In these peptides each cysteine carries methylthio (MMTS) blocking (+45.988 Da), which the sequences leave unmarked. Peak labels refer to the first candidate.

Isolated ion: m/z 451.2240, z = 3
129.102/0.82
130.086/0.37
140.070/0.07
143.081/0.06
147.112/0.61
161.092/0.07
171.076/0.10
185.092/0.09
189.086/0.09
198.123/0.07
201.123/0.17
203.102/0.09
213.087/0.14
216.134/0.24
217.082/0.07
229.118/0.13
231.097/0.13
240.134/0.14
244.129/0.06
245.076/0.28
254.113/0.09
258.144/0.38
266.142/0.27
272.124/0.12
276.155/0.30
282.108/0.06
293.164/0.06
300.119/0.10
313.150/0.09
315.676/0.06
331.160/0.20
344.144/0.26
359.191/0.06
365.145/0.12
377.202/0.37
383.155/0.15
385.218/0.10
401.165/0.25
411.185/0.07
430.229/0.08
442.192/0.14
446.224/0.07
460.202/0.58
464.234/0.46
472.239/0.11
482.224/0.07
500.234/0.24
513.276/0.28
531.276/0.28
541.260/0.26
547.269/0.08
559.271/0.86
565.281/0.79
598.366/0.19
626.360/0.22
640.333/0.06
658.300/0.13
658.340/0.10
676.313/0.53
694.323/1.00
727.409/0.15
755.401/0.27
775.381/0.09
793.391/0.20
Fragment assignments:
694.323	y6+
559.271	b5+
129.102	y1-H2O+
565.281	y5+
147.112	y1+
460.202	b4+
676.313	y6-H2O+
464.234	y4+
258.144	y2-H2O+
377.202	y3+
130.086	y1-NH3+
276.155	y2+
245.076	int DE
531.276	a5+
541.260	b5-H2O+
344.144	int DEV
216.134	b2+
331.160	b3+
793.391	y7+
201.123	int EV-CO
213.087	int ET-H2O
442.192	b4-H2O+
231.097	int ET
229.118	int EV
472.239	int KDEV
171.076	int TS-H2O
658.340	b6+
189.086	int TS
203.102	int ET-CO
775.381	y7-H2O+
313.150	b3-H2O+
547.269	y5-H2O+
446.224	y4-H2O+
198.123	b2-H2O+
217.082	int DE-CO
161.092	int TS-CO
359.191	y3-H2O+
640.333	b6-H2O+
244.129	int KD
Sequence: SKDEVVETSTEK, probability 99%
Modified residues: none; Formula: C55H94N14O25; Theoretical neutral mass: 1350.6515 Da; Mass error: -0.9 ppm; Intensity explained: 76%; Bonds covered: 10 of 11; Species: Marchantia polymorpha; Measured neutral mass: 1350.650 Da; Stretches of unproven order: S1-K2

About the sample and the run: The analysed material came from Marchantia polymorpha. The digestion used trypsin. MS2 spectra: HCD, acquired on Orbitrap Exploris 480.